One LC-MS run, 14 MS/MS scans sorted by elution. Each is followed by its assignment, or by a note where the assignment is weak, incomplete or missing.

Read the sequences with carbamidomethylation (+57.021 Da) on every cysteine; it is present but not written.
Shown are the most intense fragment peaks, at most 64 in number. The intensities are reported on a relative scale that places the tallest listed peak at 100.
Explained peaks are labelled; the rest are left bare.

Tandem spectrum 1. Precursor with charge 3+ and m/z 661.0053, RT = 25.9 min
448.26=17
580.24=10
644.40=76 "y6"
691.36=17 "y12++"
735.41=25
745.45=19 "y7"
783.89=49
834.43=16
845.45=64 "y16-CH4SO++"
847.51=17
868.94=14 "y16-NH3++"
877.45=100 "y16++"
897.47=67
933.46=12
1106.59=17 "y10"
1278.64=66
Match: VQSVGEKM[Oxidation]EMTTPVITSK
Confidence: moderate, 70%
Competing matches: VQSVGEKMEM[Oxidation]TTPVITSK, very weak, 15%
Too few site-determining ions to place the modification firmly.

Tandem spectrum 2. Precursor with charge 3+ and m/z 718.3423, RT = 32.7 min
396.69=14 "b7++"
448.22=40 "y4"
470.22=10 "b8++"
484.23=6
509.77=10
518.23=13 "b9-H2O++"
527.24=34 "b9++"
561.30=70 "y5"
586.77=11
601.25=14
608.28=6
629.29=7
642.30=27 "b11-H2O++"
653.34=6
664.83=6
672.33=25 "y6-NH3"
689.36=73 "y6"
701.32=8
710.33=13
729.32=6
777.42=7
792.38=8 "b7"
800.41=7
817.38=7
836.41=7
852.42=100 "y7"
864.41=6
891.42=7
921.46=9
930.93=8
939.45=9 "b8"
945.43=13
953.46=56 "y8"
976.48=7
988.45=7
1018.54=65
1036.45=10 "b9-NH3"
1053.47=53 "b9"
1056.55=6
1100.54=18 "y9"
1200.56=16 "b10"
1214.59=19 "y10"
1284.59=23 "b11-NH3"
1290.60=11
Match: SPVQQHDFNFTYQLESGR
Confidence: strong, 90%
Mass error: +3.6 ppm
Matched intensity: 70%
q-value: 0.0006
Order taken from the database: S1-D7, E15-R18

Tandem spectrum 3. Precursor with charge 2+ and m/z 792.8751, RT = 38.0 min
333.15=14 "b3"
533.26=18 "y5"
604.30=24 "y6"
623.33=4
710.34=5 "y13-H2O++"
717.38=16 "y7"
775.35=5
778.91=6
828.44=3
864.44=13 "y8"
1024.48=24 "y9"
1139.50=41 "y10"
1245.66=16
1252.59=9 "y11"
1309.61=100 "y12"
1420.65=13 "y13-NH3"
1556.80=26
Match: FQGLDCFLAGDDVK
Confidence: very strong, 99%
Mass error: +4.2 ppm
Matched intensity: 82%
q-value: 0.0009
Order taken from the database: F1-Q2, G10-K14

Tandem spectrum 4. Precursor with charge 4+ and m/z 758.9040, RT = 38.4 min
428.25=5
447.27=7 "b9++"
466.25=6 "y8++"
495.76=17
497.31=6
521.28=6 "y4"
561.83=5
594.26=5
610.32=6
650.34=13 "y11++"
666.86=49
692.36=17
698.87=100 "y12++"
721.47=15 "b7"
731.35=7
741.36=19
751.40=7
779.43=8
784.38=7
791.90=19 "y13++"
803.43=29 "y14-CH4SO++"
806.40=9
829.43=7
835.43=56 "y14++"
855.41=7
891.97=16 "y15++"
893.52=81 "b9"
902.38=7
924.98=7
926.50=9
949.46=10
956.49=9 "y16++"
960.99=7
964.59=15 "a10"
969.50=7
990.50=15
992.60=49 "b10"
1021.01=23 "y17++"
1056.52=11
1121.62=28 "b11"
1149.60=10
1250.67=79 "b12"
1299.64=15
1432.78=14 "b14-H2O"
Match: GILRPAIDGVEEISWPPRDPEAINLM[Oxidation]K
Confidence: strong, 90%
Mass error: +2.2 ppm
Matched intensity: 67%
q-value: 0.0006
Order taken from the database: G1-I7, D8-G9, P17-D19, P20-I23, N24-K27

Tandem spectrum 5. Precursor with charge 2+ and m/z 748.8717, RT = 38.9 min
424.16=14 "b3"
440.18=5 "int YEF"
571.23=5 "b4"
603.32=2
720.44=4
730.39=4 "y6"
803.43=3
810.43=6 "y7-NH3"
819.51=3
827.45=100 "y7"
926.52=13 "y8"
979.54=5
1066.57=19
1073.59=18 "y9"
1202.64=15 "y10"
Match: MYEFVPWNGVVR
Confidence: strong, 90%
Mass error: +0.4 ppm
Matched intensity: 84%
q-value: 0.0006
Order taken from the database: M1-Y2, W7-R12

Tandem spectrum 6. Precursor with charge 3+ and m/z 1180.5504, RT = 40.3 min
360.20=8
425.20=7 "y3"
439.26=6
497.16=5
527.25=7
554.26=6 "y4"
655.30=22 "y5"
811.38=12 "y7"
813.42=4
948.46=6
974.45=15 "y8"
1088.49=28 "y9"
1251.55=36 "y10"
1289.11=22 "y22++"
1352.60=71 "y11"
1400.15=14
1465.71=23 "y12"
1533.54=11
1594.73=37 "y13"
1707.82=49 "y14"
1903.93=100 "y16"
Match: YTIAM[Oxidation]M[Oxidation]GYGPEDKFPVLELTYNYGVTEYDK
Confidence: strong, 90%
Mass error: +2.6 ppm
Matched intensity: 88%
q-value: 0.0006
Order taken from the database: Y1-Y8, G9-F14, P15-V16, G24-V25, Y28-K30

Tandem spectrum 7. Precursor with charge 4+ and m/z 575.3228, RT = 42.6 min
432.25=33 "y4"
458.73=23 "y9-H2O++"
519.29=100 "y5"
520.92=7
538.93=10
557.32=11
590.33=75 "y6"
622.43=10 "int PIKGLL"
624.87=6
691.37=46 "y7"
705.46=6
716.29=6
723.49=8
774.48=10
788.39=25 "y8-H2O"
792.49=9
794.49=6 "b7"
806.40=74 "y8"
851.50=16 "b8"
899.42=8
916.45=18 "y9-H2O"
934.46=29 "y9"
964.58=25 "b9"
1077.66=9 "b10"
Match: IDLNPIKGLLTSVQDTASSVAR
Confidence: strong, 90%
Mass error: +1.3 ppm
Matched intensity: 86%
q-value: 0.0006
Order taken from the database: I1-K7, T11-V13, S19-R22

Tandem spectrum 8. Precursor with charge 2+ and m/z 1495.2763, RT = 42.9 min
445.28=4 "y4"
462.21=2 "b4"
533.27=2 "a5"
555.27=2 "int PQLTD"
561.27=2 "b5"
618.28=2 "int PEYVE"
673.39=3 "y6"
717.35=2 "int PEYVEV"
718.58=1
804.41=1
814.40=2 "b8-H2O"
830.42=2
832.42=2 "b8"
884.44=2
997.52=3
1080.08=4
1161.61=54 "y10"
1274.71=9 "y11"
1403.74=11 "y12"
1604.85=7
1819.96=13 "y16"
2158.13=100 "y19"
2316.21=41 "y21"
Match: FEQGVIGTPQLTDSIEIPEYVEVLGQK
Confidence: strong, 90%
Mass error: +1.6 ppm
Matched intensity: 92%
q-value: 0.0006
Order taken from the database: F1-G4, G7-T8, P9-L11, T12-I15, P18-V21, E22-V23, L24-K27

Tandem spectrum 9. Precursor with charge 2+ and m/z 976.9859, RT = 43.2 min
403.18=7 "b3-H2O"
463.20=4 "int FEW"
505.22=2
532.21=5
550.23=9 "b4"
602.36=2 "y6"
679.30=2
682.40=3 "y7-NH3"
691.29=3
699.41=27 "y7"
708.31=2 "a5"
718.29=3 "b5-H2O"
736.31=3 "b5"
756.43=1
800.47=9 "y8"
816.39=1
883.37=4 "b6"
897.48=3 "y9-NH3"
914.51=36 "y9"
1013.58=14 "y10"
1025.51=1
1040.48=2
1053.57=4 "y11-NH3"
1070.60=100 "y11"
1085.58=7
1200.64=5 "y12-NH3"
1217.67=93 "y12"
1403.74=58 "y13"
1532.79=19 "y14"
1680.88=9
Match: WSFEWFGVNTPGSLAVR
Confidence: very strong, 99%
Mass error: -0.4 ppm
Matched intensity: 92%
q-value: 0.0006
Order taken from the database: W1-F3, G12-R17

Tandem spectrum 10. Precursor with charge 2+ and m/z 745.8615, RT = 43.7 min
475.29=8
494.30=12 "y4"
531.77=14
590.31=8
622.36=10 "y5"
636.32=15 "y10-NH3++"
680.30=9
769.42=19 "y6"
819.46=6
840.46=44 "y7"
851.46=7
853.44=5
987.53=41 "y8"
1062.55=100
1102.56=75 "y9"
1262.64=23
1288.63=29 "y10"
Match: AMWDFAFQALYK
Confidence: very strong, 99%
Mass error: +1.4 ppm
Matched intensity: 58%
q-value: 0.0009
Order taken from the database: A1-M2, A9-K12

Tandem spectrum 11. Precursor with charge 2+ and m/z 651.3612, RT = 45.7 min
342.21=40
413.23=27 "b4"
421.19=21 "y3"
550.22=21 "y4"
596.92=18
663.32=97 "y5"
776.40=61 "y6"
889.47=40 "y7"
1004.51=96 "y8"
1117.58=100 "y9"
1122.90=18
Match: ALLDLLLEDMR
Confidence: very strong, 99%
Mass error: +1.4 ppm
Matched intensity: 86%
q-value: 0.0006
Order taken from the database: A1-L2, D9-R11

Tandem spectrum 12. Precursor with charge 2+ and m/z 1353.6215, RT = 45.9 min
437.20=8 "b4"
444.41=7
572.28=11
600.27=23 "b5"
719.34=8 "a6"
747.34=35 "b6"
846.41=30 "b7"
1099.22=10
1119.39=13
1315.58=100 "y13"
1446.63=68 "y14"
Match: [Gln->pyro-Glu]-QVEPYFVAETIMPGETGFDSYGASK
Confidence: strong, 90%
Mass error: +2.9 ppm
Matched intensity: 87%
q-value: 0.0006
Order taken from the database: Q1-P4, A8-I11, P13-K25

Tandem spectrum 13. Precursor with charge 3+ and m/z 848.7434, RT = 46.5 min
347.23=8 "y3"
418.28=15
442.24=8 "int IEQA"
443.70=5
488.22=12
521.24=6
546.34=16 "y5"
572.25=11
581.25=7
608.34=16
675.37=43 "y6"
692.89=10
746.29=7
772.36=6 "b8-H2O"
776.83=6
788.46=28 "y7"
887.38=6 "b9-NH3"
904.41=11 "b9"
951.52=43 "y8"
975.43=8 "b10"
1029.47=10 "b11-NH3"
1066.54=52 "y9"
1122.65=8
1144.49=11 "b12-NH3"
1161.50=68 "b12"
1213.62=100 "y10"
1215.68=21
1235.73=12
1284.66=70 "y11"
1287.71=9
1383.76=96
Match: STLNGTDTNAADVAFDYIEQALSK
Confidence: strong, 90%
Mass error: +2.2 ppm
Matched intensity: 67%
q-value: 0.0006
Order taken from the database: S1-N9, A11-D12, Q20-A21, L22-K24

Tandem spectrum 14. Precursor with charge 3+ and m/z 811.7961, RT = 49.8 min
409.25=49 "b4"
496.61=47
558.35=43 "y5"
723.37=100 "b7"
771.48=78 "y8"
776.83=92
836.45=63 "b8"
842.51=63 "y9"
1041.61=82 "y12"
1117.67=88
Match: [Gln->pyro-Glu]-QLALQEGLLVGISSGAAAAAAIQVAK
Confidence: strong, 90%
Mass error: +1.1 ppm
Matched intensity: 68%
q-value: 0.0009
Species: Arabidopsis thaliana
Order taken from the database: Q1-L4, Q5-G7, L9-S14, G15-A17, I22-K26

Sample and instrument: Taxonomy: Arabidopsis thaliana. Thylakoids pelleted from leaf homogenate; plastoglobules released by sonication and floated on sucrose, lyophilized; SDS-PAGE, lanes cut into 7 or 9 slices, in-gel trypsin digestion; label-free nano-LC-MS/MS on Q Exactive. Sample conditions: strain: Col-0; time: 2.5 weeks growth; medium: soil, 16 hour photoperiod. The enzyme used for digestion was trypsin. The measurements were made on Q Exactive.